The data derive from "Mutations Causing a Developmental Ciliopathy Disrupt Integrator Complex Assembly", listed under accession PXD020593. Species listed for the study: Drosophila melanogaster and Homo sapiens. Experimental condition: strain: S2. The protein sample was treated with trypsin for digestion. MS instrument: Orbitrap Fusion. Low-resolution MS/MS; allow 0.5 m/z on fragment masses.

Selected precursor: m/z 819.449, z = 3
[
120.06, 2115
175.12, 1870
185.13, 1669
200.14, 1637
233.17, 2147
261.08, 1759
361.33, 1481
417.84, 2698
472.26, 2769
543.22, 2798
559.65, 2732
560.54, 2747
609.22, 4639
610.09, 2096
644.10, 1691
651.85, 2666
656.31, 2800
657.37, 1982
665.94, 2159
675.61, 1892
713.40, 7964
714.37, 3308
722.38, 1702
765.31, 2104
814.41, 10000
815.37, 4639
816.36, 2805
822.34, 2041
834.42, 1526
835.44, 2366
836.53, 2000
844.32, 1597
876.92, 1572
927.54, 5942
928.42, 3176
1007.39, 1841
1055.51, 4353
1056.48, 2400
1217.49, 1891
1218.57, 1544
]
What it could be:
1. IFSSMHISGEQLAQLTGIAALLR	99%
PTMs: none
Calculated mass: 2455.3257 Da
Share of listed intensity explained: 65%
Cleavages seen: 11 of 22
Protein's organism: Drosophila melanogaster
Order taken from the database: I1-F2, S3-Q11, A20-L22
Marked peaks:
y1+ 175.12
y4+ 472.26
y5+ 543.22
y6+ 656.31
y7+ 713.40
y8+ 814.41
y9+ 927.54
y10+ 1055.51
b2+ 261.08
b11+ 1217.49
b11++ 609.22
b12++ 665.94
b14++ 765.31
b15++ 822.34
a2+ 233.17
F immonium 120.06
y7+ isotope 714.37
y8+ isotope 815.37
y9+ isotope 928.42
y10+ isotope 1056.48
b11+ isotope 1218.57